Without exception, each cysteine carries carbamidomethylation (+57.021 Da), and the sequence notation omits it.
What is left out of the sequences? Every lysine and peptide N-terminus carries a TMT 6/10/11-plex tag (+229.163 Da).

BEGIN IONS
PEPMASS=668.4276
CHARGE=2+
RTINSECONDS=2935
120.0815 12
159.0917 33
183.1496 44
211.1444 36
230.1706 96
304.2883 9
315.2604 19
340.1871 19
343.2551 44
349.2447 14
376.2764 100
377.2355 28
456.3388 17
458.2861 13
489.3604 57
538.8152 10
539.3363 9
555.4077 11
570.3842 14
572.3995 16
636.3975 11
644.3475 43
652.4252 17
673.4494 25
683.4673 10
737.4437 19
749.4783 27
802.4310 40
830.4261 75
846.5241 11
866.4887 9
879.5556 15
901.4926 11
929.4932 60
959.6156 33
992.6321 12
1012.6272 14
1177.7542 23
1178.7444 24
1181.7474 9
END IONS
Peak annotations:
376.2764 → y_1
539.3363 → y_2
652.4252 → y_3
749.4783 → y_4
959.6156 → y_6
377.2355 → b_1
349.2447 → a_1
120.0815 → Imm-F
230.1706 → cleaved tag
Candidate: FPLPIYK
Assignment confidence: near certain
Calculated mass: 1334.8368 Da; Precursor error: +2.9 ppm; Explained intensity: 31%; Bonds covered: 5 of 6; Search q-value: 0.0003; From protein: Solute carrier family 23 member 2 (Slc23a2, Q9WTW8); Organism: Rattus norvegicus; Neutral mass: 1334.841 Da; Residues the ladder does not order: P2-L3
Another precursor seems to contribute: LDEGWVPLETM[Oxidation]IK, 3+, precursor 669.04. Ions: y_2 489.3604, y_3 636.3975, b_4 644.3475, y_4 737.4437, b_5 830.4261, y_5 866.4887, b_6 929.4932

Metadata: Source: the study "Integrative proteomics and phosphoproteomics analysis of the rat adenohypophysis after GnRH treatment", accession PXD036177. The sample is from Rattus norvegicus. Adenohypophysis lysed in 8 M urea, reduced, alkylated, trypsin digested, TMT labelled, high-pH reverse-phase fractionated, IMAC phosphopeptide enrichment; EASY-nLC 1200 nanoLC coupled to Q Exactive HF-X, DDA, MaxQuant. Sample details: material: adenohypophysis; multiplexed conditions: negative control and GnRH (gonadorelin) treated. Peptides were produced with trypsin as the protease. How were the ions fragmented? By HCD.